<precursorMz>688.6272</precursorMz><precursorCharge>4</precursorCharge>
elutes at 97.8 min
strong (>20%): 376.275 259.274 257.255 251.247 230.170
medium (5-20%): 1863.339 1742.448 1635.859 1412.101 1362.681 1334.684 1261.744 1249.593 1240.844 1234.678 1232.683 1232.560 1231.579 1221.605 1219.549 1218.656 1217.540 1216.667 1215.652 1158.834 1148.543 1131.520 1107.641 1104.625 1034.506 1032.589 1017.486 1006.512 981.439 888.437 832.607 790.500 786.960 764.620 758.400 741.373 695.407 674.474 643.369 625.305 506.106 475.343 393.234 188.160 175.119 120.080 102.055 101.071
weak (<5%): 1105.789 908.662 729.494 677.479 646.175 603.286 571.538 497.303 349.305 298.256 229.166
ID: (tmt)-RQEDFENTLQAQDDK(tmt)VK(tmt)
Certainty: very high, 99%
Modified residues: a TMT 6/10/11-plex tag on the N-terminus, a TMT 6/10/11-plex tag on K15 and a TMT 6/10/11-plex tag on K17
Elemental formula: C110[13C]12H198N29[15N]3O39
Monoisotopic mass: 2750.4808 Da
Explained intensity: 36%
Cleavages seen: 10 of 16
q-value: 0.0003
Protein: Spectrin beta (MGAL_10B018928, A0A8B6F9T9)
Position in protein: 1310-1326
Protein's organism: Mytilus galloprovincialis
Observed mass: 2750.480 Da
Order not fixed by the main ion series: R1-E3, F5-E6, A11-D14
Fragment matches: 376.28: y1, 475.34: y2, 832.61: y3, 1261.74: y7, 695.41: y8 2+, 643.37: b3, 758.40: b4, 1034.51: b6, 1148.54: b7, 1249.59: b8, 625.31: b8 2+, 1362.68: b9, 497.30: b2-NH3, 741.37: b4-NH3, 888.44: b5-NH3, 1017.49: b6-NH3, 1131.52: b7-NH3, 1231.58: b8-H2O, 1232.56: b8-NH3, 1006.51: a6, 1221.61: a8, 1334.68: a9, 101.07: imm(Q), 102.06: imm(E), 120.08: imm(F), 230.17: whole tag

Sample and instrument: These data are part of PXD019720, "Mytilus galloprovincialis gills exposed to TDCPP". The material is from Mytilus galloprovincialis. Conditions of this sample: run type: fraction series; material: gills; mixed conditions: control, solvent control (acetone) and TDCPP 10 µg/L at 7 and 28 days; extract: high pH reversed-phase peptide fraction; fraction: fraction 4. Enzyme: trypsin. Tandem mass spectra were obtained on LTQ Orbitrap Elite.